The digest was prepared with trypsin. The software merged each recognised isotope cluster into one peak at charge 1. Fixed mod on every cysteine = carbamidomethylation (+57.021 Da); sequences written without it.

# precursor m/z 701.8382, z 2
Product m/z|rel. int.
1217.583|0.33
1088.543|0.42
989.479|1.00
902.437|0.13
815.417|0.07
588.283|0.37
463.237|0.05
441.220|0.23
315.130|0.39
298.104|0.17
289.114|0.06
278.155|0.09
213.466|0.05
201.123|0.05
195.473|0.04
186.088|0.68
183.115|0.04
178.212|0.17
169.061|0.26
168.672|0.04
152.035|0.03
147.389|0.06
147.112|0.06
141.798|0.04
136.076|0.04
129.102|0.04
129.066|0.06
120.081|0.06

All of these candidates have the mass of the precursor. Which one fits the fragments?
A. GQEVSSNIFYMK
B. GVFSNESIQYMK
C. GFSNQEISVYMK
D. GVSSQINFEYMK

Choice A (GQEVSSNIFYMK).

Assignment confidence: 0.99
What each peak is:
147.112	y1 +K
278.155	y2 +M
441.220	y3 +Y
588.283	y4 +F
815.417	y6 +NI
902.437	y7 +S
989.479	y8 +S
1088.543	y9 +V
1217.583	y10 +E
186.088	b2 +GQ
315.130	b3 +E
129.102	y1-H2O
169.061	b2-NH3
298.104	b3-NH3
289.114	SSN internal
120.081	F immonium
136.076	Y immonium